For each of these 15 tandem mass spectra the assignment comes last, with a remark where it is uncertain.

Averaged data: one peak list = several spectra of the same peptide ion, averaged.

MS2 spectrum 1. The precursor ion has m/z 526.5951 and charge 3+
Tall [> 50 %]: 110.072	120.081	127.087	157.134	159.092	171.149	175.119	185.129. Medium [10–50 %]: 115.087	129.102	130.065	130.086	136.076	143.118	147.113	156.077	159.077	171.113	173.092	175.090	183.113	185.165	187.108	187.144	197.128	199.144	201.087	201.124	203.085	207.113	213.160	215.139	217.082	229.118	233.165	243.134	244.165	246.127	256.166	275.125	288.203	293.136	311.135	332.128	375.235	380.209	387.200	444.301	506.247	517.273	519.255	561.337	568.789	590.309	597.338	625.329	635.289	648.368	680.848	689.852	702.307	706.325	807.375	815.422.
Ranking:
#1 LAAITDWTAENVHH, 99%
Cleavages seen: 8 of 13
Explained peaks: 110.072: imm. H | 156.077: y1 | 157.134: a2 | 159.092: imm. W | 185.129: b2 | 256.166: b3 | 275.125: y2-H2O | 293.136: y2 | 506.247: y4 | 635.289: y5 | 706.325: y6 | 807.375: y7

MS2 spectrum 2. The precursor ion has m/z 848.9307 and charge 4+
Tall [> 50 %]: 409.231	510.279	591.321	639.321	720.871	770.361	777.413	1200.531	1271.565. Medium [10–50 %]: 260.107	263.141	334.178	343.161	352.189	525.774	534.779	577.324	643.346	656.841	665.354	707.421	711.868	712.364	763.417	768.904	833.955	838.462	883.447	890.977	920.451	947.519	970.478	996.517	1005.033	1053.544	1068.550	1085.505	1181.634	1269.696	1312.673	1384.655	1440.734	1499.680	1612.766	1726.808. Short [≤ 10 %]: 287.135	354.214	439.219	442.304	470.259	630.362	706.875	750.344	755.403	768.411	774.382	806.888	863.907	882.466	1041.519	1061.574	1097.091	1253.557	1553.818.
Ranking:
#1 KSLIAGHMTEIMQLLNLDLADDSLMETPHR, 99%
Cleavages seen: 22 of 29
Explained peaks: 260.107: internal MQ | 343.161: internal NLD | 354.214: b7 2+ | 409.231: y3 | 442.304: b4 | 470.259: b9 2+ | 510.279: y4 | 525.774: b10-H2O 2+ | 534.779: b10 2+ | 591.321: b11 2+ | 639.321: y5 | 656.841: b12 2+ | 707.421: b7 | 711.868: b13-H2O 2+ | 712.364: b13-NH3 2+ | 720.871: b13 2+ | 750.344: y13 2+ | 768.411: b14-H2O 2+ | 768.904: b14-NH3 2+ | 770.361: y6 | 777.413: b14 2+ | 806.888: y14 2+ | 833.955: b15 2+ | 838.462: b8 | 863.907: y15 2+ | 882.466: b16-NH3 2+ | 883.447: y7 | 890.977: b16 2+ | 920.451: y16 2+ | 947.519: b17 2+ | 970.478: y8 | 996.517: b18-NH3 2+ | 1005.033: b18 2+ | 1061.574: b19 2+ | 1068.550: b10 | 1085.505: y9 | 1097.091: b20 2+ | 1181.634: b11 | 1200.531: y10 | 1253.557: y11-H2O | 1271.565: y11 | 1312.673: b12 | 1384.655: y12 | 1440.734: b13 | 1499.680: y13 | 1553.818: b14 | 1612.766: y14 | 1726.808: y15

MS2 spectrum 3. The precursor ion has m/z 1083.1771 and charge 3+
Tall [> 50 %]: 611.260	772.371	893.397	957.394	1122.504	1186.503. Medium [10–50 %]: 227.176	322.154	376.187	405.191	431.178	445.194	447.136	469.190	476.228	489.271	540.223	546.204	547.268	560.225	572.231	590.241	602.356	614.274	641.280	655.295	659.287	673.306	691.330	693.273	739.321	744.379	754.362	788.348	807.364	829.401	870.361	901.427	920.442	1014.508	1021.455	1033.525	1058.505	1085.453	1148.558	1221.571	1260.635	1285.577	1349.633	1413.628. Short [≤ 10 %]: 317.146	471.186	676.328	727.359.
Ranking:
#1 LLDSEDVFIDLLTDSGTGAVTQSMQAAM[Oxidation]M[Oxidation]R, 99%
Cleavages seen: 15 of 29
Explained peaks: 227.176: b2 | 317.146: internal TQS | 322.154: y2 | 376.187: internal FID | 405.191: y3-CH4SO | 431.178: internal SEDV | 445.194: internal LDSE | 447.136: internal DSED | 469.190: y3 | 476.228: y4-CH4SO | 489.271: internal FIDL | 540.223: y4 | 547.268: y5-CH4SO | 611.260: y5 | 655.295: b6-H2O | 673.306: b6 | 739.321: y6 | 744.379: a7 | 754.362: b7-H2O | 772.371: b7 | 870.361: y7 | 893.397: y8-CH4SO | 901.427: b8-H2O | 957.394: y8 | 1014.508: b9-H2O | 1021.455: y9-CH4SO | 1085.453: y9 | 1122.504: y10-CH4SO | 1186.503: y10 | 1221.571: y11-CH4SO | 1260.635: b11 | 1285.577: y11 | 1349.633: y13-CH4SO | 1413.628: y13

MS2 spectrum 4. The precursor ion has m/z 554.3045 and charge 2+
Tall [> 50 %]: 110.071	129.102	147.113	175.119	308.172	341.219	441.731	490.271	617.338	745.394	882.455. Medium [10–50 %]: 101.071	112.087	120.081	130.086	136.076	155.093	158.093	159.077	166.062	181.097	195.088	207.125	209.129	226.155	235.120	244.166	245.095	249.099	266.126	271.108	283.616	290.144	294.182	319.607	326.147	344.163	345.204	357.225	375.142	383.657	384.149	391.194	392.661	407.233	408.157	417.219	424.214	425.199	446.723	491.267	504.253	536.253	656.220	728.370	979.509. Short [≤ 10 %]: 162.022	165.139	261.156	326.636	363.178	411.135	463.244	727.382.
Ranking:
#1 KPHQLSGGQR, 99%
Cleavages seen: 7 of 9
Explained peaks: 101.071: imm. Q | 110.071: imm. H | 112.087: imm. R-NH3 | 158.093: y1-NH3 | 175.119: y1 | 207.125: internal PH-CO | 209.129: b2-NH3 | 226.155: b2 | 235.120: internal PH | 266.126: internal HQ | 345.204: b3-H2O | 363.178: internal PHQ | 417.219: y4 | 441.731: y8 2+ | 504.253: y5 | 617.338: y6 | 727.382: y7-H2O | 728.370: y7-NH3 | 745.394: y7 | 882.455: y8 | 979.509: y9

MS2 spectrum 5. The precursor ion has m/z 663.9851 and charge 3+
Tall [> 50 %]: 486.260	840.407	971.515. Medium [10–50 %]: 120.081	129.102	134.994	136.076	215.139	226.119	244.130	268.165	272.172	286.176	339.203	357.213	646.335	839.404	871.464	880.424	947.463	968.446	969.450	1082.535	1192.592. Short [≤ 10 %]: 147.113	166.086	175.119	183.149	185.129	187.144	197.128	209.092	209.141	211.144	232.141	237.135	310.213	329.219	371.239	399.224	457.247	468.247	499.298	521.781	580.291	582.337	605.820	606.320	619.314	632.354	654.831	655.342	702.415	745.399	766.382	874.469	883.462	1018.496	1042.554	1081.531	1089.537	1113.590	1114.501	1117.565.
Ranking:
#1 KLM[Oxidation]TEFNYN[Deamidated]SVM[Oxidation]QVPR, 90%
Cleavages seen: 10 of 15
Explained peaks: 120.081: imm. F | 136.076: imm. Y | 175.119: y1 | 272.172: y2 | 371.239: y3 | 499.298: y4 | 582.337: y5-CH4SO | 619.314: b5 | 646.335: y5 | 745.399: y6 | 766.382: b6 | 880.424: b7 | 883.462: y8-CH4SO | 947.463: y8

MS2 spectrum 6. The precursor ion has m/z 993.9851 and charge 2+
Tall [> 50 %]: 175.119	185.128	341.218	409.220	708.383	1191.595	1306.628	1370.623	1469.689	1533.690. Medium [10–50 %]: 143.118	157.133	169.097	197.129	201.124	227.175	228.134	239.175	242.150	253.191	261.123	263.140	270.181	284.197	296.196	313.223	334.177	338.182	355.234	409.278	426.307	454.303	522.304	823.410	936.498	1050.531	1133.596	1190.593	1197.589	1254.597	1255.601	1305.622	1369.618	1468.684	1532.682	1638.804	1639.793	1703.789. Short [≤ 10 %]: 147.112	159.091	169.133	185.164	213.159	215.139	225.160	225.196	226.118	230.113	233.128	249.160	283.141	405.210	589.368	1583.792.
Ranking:
#1 LAVGLYDGM[Oxidation]N[Deamidated]LDWLAYR, 99%
Cleavages seen: 11 of 16
Explained peaks: 157.133: a2 | 159.091: imm. W | 175.119: y1 | 185.128: b2 | 228.134: internal AVG | 270.181: internal VGL | 284.197: b3 | 313.223: a4 | 334.177: internal GLY | 338.182: y2 | 341.218: b4 | 409.220: y3 | 426.307: a5 | 454.303: b5 | 522.304: y4 | 708.383: y5 | 823.410: y6 | 936.498: y7 | 1191.595: y10-CH4SO | 1469.689: y12-CH4SO | 1639.793: y14-CH4SO | 1703.789: y14

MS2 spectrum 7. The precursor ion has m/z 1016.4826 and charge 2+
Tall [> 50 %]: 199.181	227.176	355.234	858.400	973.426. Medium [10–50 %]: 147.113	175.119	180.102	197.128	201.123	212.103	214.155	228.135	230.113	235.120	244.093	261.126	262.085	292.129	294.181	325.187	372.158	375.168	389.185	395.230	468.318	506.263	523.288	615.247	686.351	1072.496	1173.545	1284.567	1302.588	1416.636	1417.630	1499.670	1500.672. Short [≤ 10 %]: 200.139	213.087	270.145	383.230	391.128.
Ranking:
#1 LIQLM[Oxidation]N[Deamidated]ETVDGDYQTFK, 99%
Cleavages seen: 13 of 16
Explained peaks: 147.113: y1 | 199.181: a2 | 201.123: internal TV | 212.103: internal QT-H2O | 227.176: b2 | 230.113: internal QT | 261.126: internal LM[Oxidation] | 292.129: internal YQ | 294.181: y2 | 355.234: b3 | 389.185: internal QLM[Oxidation] | 395.230: y3 | 468.318: b4 | 506.263: y4-NH3 | 523.288: y4 | 686.351: y5 | 858.400: y7 | 973.426: y8 | 1072.496: y9 | 1173.545: y10 | 1284.567: y11-H2O | 1302.588: y11

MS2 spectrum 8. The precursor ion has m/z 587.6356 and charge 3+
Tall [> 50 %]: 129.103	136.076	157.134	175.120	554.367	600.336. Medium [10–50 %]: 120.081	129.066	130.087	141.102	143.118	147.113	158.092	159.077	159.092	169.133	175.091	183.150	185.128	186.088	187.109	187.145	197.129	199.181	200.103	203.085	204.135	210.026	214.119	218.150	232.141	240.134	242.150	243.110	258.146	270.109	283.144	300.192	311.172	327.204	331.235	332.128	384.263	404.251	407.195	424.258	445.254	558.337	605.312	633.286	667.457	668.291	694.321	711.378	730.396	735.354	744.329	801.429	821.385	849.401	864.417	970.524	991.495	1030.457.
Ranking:
#1 KVVNIINAM[Oxidation]EPEMEK, 90%
Cleavages seen: 5 of 14
Explained peaks: 129.103: y1-H2O | 130.087: y1-NH3 | 147.113: y1 | 258.146: y2-H2O | 407.195: y3 | 424.258: b4-NH3 | 554.367: b5 | 633.286: y5 | 667.457: b6 | 744.329: y6-H2O | 1030.457: y9-CH4SO

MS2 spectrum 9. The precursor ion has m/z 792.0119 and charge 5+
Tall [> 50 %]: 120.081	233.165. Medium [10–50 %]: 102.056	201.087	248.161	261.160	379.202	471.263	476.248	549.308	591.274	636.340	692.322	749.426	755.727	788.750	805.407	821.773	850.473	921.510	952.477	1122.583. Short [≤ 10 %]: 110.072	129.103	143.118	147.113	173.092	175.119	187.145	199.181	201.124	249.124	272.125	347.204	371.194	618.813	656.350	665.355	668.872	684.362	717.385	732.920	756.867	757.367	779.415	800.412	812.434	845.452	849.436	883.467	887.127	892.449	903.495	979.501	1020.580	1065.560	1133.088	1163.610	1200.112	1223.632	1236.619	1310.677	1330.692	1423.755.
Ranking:
#1 LFSTGN[Deamidated]HPIETLLPLYHLHAAGFEFEVATISGLMTK, 90%
Cleavages seen: 11 of 35
Explained peaks: 102.056: imm. E | 110.072: imm. H | 120.081: imm. F | 129.103: y1-H2O | 147.113: y1 | 173.092: internal AT | 201.124: internal IS | 233.165: a2 | 248.161: y2 | 261.160: b2 | 379.202: y3 | 549.308: y5 | 591.274: b11-NH3 2+ | 636.340: y6 | 749.426: y7 | 850.473: y8 | 903.495: y9-H2O | 921.510: y9 | 979.501: b26 3+ | 1020.580: y10 | 1330.692: b24 2+

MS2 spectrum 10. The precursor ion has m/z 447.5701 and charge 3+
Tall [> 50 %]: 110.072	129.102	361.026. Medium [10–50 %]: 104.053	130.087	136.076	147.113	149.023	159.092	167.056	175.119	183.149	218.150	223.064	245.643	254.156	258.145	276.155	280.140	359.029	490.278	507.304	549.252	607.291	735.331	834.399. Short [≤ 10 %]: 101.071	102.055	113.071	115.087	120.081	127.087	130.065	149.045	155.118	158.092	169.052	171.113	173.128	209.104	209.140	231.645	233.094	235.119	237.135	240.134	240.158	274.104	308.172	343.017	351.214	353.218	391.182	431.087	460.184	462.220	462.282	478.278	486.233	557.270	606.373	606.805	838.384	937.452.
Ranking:
#1 KVAAHVWSADEK, 99%
Cleavages seen: 10 of 11
Explained peaks: 102.055: imm. E | 110.072: imm. H | 129.102: y1-H2O | 130.087: y1-NH3 | 147.113: y1 | 159.092: imm. W | 245.643: b5-NH3 2+ | 254.156: b5 2+ | 258.145: y2-H2O | 274.104: internal SAD | 276.155: y2 | 280.140: internal AAH | 308.172: internal AHV | 353.218: b4-NH3 | 391.182: y3 | 460.184: internal WSAD | 462.220: y4 | 486.233: y8 2+ | 490.278: b5-NH3 | 507.304: b5 | 549.252: y5 | 557.270: y10 2+ | 606.373: b6 | 606.805: y11 2+ | 735.331: y6 | 834.399: y7

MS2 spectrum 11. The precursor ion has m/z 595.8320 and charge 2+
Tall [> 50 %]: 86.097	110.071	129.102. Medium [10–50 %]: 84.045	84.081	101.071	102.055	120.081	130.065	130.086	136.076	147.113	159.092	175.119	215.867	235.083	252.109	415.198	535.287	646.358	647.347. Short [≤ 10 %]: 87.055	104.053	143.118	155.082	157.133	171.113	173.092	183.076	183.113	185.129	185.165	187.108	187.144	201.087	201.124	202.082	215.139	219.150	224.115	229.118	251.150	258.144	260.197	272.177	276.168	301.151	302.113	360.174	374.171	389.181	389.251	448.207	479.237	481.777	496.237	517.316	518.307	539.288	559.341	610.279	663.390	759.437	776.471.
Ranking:
#1 LDWIKPYQK, 99%
Cleavages seen: 6 of 8
Explained peaks: 84.045: imm. Q-NH3 | 84.081: imm. K-NH3 | 86.097: imm. L/I | 101.071: imm. Q | 129.102: y1-H2O | 130.086: y1-NH3 | 136.076: imm. Y | 147.113: y1 | 159.092: imm. W | 201.124: a2 | 229.118: b2 | 258.144: y2-NH3 | 389.181: internal PYQ | 415.198: b3 | 481.777: y7 2+ | 535.287: y4 | 539.288: y8 2+ | 646.358: y5-NH3 | 663.390: y5 | 759.437: y6-NH3 | 776.471: y6

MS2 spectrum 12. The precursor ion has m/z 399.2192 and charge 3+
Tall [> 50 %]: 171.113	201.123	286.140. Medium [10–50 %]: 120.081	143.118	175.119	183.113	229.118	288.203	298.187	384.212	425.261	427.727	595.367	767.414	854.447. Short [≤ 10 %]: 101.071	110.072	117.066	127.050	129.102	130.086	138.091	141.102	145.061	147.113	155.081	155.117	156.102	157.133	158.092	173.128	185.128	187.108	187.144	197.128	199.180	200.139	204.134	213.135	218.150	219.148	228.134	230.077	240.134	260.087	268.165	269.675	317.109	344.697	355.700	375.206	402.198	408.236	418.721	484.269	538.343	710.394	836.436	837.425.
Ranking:
#1 LDLSGDGLHLR, 99%
Cleavages seen: 9 of 10
Explained peaks: 110.072: imm. H | 117.066: internal SG-CO | 127.050: internal SG-H2O | 143.118: internal GL-CO | 145.061: internal SG | 158.092: y1-NH3 | 171.113: internal GL | 175.119: y1 | 201.123: a2 | 213.135: y3 2+ | 229.118: b2 | 230.077: internal GDG | 260.087: internal SGD | 269.675: y4 2+ | 286.140: internal DGL | 288.203: y2 | 298.187: y5 2+ | 317.109: internal SGDG | 355.700: y6 2+ | 375.206: y7-H2O 2+ | 384.212: y7 2+ | 408.236: y3-NH3 | 418.721: y8-H2O 2+ | 425.261: y3 | 427.727: y8 2+ | 484.269: y9 2+ | 538.343: y4 | 595.367: y5 | 710.394: y6 | 767.414: y7 | 836.436: y8-H2O | 837.425: y8-NH3 | 854.447: y8

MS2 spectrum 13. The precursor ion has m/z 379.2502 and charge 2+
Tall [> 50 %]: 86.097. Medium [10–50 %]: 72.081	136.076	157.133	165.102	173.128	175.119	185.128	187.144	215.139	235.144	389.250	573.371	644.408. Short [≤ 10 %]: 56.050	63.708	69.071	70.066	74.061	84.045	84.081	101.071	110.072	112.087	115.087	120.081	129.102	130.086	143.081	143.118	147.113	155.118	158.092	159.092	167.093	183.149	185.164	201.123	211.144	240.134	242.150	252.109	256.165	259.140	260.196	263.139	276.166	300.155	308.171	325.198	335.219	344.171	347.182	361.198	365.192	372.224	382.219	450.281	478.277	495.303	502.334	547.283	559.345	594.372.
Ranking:
#1 LAALITR, 99%
Cleavages seen: 6 of 6
Explained peaks: 74.061: imm. T | 86.097: imm. L/I | 112.087: imm. R-NH3 | 115.087: internal AA-CO | 143.081: internal AA | 157.133: a2 | 158.092: y1-NH3 | 175.119: y1 | 185.128: b2 | 187.144: internal IT-CO | 215.139: internal IT | 256.165: b3 | 259.140: y2-NH3 | 276.166: y2 | 372.224: y3-NH3 | 389.250: y3 | 502.334: y4 | 573.371: y5 | 644.408: y6

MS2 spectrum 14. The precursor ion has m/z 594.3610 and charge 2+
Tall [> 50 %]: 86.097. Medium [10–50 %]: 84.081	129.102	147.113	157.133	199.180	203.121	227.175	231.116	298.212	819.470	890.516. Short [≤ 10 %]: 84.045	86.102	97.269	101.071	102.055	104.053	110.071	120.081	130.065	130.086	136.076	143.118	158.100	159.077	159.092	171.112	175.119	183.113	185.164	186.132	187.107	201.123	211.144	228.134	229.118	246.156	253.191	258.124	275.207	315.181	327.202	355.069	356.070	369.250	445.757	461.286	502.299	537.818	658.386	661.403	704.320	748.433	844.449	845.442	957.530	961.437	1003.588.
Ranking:
#1 LAIAASSLWKK, 99%
Cleavages seen: 9 of 10
Explained peaks: 84.081: imm. K-NH3 | 86.097: imm. L/I | 129.102: y1-H2O | 130.086: y1-NH3 | 147.113: y1 | 157.133: a2 | 159.077: internal AS | 159.092: imm. W | 183.113: internal SL-H2O | 201.123: internal SL | 275.207: y2 | 298.212: b3 | 315.181: internal WK | 327.202: internal AIAA | 369.250: b4 | 445.757: y8 2+ | 461.286: y3 | 502.299: y9 2+ | 537.818: y10 2+ | 661.403: y5 | 748.433: y6 | 819.470: y7 | 890.516: y8 | 1003.588: y9

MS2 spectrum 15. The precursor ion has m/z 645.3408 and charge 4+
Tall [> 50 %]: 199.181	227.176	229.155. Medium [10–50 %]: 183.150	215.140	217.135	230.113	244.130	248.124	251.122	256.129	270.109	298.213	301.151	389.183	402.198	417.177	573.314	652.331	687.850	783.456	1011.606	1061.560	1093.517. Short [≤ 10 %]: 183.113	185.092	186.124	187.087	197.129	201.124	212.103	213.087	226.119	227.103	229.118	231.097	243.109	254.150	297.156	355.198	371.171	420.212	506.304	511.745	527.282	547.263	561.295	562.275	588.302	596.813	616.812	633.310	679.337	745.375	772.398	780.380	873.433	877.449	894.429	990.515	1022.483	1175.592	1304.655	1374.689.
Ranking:
#1 LIAPLPAQHQAFNQAWTTAVTATQ, 60%
Explained peaks: 199.181: a2 | 227.176: b2 | 230.113: y2-H2O | 231.097: y2-NH3 | 248.124: y2 | 297.156: internal PAQ | 298.213: b3 | 301.151: y3-H2O | 371.171: internal WTT-H2O | 389.183: internal WTT | 402.198: y4-H2O | 420.212: y4 | 562.275: internal PAQHQ | 633.310: internal PAQHQA

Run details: Biological source: Escherichia coli. Fragmentation mode: HCD.